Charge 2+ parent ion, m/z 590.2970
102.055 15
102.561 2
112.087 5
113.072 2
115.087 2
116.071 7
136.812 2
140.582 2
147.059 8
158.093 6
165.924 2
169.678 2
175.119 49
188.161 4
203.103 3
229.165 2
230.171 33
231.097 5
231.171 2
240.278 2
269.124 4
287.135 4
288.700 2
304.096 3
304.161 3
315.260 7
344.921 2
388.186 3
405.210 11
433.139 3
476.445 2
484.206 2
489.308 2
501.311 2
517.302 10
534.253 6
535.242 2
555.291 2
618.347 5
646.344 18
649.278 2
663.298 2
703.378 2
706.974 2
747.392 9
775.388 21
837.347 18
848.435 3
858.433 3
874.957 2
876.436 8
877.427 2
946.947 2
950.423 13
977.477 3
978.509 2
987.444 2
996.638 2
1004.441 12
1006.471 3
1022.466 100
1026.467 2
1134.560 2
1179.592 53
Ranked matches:
  (tmt)-LC(pam)EETER	0.99
Modifications: a TMT 6/10/11-plex tag on the N-terminus and propionamide on C2; Chemical formula: C45[13C]4H83N12[15N]O18S; Monoisotopic mass: 1178.5804 Da; Bonds covered: 6 of 6; Order not shown by the fragments: none
Fragment assignments:
102.055 15 immonium E
102.561 2 ?
112.087 5 immonium R-NH3
113.072 2 ?
115.087 2 ?
116.071 7 ?
136.812 2 ?
140.582 2 ?
147.059 8 ?
158.093 6 y1-NH3
165.924 2 ?
169.678 2 ?
175.119 49 y1
188.161 4 ?
203.103 3 ?
229.165 2 ?
230.171 33 cleaved tag
231.097 5 ?
231.171 2 ?
240.278 2 ?
269.124 4 ?
287.135 4 y2-NH3
288.700 2 ?
304.096 3 ?
304.161 3 y2
315.260 7 a1
344.921 2 ?
388.186 3 y3-NH3
405.210 11 y3
433.139 3 int(C(pam)EE)
476.445 2 ?
484.206 2 ?
489.308 2 a2
501.311 2 ?
517.302 10 b2
534.253 6 y4
535.242 2 ?
555.291 2 ?
618.347 5 a3
646.344 18 b3
649.278 2 ?
663.298 2 y5
703.378 2 ?
706.974 2 ?
747.392 9 a4
775.388 21 b4
837.347 18 y6
848.435 3 a5
858.433 3 b5-H2O
874.957 2 ?
876.436 8 b5
877.427 2 ?
946.947 2 ?
950.423 13 ?
977.477 3 ?
978.509 2 ?
987.444 2 ?
996.638 2 ?
1004.441 12 ?
1006.471 3 ?
1022.466 100 ?
1026.467 2 ?
1134.560 2 ?
1179.592 53 parent

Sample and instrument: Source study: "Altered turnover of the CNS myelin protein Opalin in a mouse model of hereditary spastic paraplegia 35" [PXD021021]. The sample was taken from Mus musculus. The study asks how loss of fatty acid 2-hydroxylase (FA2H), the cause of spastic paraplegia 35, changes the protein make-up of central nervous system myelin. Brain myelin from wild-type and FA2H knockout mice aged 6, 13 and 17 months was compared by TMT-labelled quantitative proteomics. Cleavage enzyme: trypsin. Acquired on LTQ Orbitrap Velos. Note that fragments of known charge are reported as if singly charged.